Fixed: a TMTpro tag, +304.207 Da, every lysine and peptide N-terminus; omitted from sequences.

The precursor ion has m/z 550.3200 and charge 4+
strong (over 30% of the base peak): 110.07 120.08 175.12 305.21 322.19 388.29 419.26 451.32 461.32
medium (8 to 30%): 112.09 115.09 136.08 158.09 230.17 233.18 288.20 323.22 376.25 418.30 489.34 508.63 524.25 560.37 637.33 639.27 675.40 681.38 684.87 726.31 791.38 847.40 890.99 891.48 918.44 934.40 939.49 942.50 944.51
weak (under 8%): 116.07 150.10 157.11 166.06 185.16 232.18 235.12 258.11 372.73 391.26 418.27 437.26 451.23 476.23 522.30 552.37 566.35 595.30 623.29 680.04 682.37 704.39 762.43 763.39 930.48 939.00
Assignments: Imm-R-NH3 112.09; Imm-F 120.08; y1-H2O 157.11; y1-NH3 158.09; y1 175.12; int(AAD) 258.11; cleaved tag 305.21; y2 322.19; b1 418.30; y3 451.23; b2 489.34; y11^3 508.63; b3 560.37; b4 675.40; y10-NH3^2 704.39; y11^2 762.43; y7-NH3 847.40; y14^2 890.99; y14^2+i 891.48; y8-NH3 918.44
What it could be:
  LAADVGKAGAEREFR (prob. 99%)
Protein: ADP/ATP translocase 2 (SLC25A5, P05141)
Location: 141-155
Species: Homo sapiens
Observed mass: 2197.251 Da
Order not shown by the fragments: V5-R12

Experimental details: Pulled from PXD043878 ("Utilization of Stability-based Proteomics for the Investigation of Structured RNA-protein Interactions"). The specimen is from Homo sapiens. LNCaP nuclear lysates treated with RNA ligands; SPROX, TPP or triple helix pulldown; iFASP digestion, TMT 16-plex labelling, offline C18 cleanup; LC-MS/MS on Orbitrap Exploris 480. Experimental condition: strain: LNCaP; material: nuclear lysate. Digested with trypsin. Instrument: Orbitrap Exploris 480 (fragmentation by HCD).